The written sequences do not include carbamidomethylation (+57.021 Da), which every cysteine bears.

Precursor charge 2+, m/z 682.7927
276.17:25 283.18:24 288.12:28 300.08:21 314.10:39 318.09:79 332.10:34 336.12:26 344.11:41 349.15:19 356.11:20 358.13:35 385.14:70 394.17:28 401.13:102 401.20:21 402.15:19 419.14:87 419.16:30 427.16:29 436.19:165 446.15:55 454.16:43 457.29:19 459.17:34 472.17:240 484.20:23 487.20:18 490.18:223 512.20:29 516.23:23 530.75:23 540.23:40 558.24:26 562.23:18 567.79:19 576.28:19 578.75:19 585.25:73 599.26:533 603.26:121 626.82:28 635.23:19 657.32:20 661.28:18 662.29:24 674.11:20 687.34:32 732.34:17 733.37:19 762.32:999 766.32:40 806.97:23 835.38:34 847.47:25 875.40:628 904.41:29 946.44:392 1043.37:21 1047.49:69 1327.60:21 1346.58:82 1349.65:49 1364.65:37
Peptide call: SDDTAIYYCTR
Certainty: almost certain
Lower-ranked matches: none
Theoretical neutral mass: 1363.5714 Da; Matched intensity: 76%; Source protein: Ig-like domain-containing protein (A0ABK0M5Q7)
Peak identities: y2 = 276.17; y3 = 436.19; y4 = 599.26; y5 = 762.32; y6 = 875.40; y7 = 946.44; y8 = 1047.49; b3 = 318.09; b4 = 419.14; b5 = 490.18; b6 = 603.26; b7 = 766.32; y3-NH3 = 419.16; b3-H2O = 300.08; b4-H2O = 401.13; b5-H2O = 472.17; b6-H2O = 585.25; int DTA = 288.12; int DDT-H2O = 314.10; int DDT = 332.10; int DTAI = 401.20

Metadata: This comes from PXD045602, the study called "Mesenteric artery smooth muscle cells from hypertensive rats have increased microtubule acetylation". The specimen is from Rattus norvegicus. Sample details: material: mesenteric artery; extract: anti-acetylated tubulin immunoprecipitation, trypsin and Glu-C digest. Cleavage enzyme: trypsin. Acquisition was done on timsTOF Pro. The software merged each recognised isotope cluster into one peak at charge 1.